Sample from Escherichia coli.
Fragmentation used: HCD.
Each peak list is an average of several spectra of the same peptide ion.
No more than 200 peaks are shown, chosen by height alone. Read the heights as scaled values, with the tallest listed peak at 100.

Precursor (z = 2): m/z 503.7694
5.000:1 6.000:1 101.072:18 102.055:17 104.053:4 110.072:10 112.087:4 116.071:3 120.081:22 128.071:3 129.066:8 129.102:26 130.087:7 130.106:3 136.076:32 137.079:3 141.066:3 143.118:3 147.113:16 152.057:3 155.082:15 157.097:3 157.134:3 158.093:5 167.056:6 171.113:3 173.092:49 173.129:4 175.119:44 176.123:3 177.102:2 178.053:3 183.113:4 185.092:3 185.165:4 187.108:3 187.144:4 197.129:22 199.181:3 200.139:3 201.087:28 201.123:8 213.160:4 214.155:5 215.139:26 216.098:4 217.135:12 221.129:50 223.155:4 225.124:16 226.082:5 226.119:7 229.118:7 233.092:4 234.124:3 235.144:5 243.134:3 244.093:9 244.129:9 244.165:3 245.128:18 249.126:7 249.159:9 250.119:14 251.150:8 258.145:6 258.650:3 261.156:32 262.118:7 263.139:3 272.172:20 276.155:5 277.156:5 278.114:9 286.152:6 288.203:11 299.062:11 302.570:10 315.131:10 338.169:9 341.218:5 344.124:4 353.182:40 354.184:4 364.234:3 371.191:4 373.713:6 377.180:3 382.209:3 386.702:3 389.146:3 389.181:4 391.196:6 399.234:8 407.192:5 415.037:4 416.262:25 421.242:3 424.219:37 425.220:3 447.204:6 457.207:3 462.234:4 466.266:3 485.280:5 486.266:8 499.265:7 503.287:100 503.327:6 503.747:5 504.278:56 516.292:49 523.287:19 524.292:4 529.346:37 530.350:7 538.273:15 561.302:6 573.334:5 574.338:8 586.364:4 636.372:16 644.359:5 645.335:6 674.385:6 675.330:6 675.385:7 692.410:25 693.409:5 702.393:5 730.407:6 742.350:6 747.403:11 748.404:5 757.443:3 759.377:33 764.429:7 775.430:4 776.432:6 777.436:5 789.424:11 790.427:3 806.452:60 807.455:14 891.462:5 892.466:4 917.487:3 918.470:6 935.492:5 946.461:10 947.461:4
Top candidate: AENYLQIR (confidence 0.99)
Modifications: none; Explained intensity: 28%; Backbone bonds with an ion: 7 of 7
Annotation: y6 (806.452), a2 (173.092), y1 (175.119), y4 (529.346), immonium Y (136.076), b2 (201.087), y5 (692.410), y3 (416.262), immonium Q (101.072), immonium E (102.055), y6+i (807.455), y6-NH3 (789.424), y2 (288.203), b3 (315.131), y3-NH3 (399.234), y5-NH3 (675.385), y4+i (530.350), int NYL (391.196), y7-NH3 (918.470), y1-NH3 (158.093), y5+i (693.409), y7 (935.492), immonium R-NH3 (112.087), y7-H2O (917.487), immonium Y+i (137.079), y1+i (176.123), y6-NH3+i (790.427)